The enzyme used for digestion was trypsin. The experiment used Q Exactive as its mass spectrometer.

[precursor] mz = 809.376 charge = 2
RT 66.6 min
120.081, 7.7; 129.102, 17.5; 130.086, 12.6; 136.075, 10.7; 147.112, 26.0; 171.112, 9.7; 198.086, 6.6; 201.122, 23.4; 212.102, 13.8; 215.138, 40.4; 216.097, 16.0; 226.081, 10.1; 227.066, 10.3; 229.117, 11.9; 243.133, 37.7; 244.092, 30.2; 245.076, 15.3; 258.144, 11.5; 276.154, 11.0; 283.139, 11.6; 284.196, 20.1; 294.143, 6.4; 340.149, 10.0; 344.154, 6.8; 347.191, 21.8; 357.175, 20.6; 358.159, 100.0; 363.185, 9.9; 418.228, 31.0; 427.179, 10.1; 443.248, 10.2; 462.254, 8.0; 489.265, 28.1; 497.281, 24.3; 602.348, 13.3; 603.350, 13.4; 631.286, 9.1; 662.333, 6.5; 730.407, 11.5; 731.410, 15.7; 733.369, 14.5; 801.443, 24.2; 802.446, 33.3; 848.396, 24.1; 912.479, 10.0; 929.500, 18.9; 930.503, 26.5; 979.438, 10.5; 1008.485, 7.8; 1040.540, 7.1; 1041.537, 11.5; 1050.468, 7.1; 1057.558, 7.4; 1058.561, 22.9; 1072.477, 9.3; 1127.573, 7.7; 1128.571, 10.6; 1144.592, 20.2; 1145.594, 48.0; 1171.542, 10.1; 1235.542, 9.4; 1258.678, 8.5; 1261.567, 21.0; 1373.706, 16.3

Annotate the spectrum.
mz,ion
147.112,y1
363.185,y3
462.254,y4
662.333,y6
733.369,y7
848.396,y8
979.438,y9
1050.468,y10
1261.567,y12
631.286,y12^2+
244.092,b2
357.175,b3
129.102,y1-18
130.086,y1-17
226.081,b2-18
227.066,b2-17
340.149,b3-17
216.097,a2
283.139,internal PNA

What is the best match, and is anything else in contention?
1) QDLPNAMN(deam)AAEVTDK: 0.99

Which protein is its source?
Guanylate kinase 1a (GUK1, A0A671TWL3), residues 177 to 191.

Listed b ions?
b2 and b3.

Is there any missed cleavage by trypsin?
No missed sites.

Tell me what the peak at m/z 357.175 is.
m/z 357.175 is identified as b3, representing the first 3 residues (QDL), charge 1+.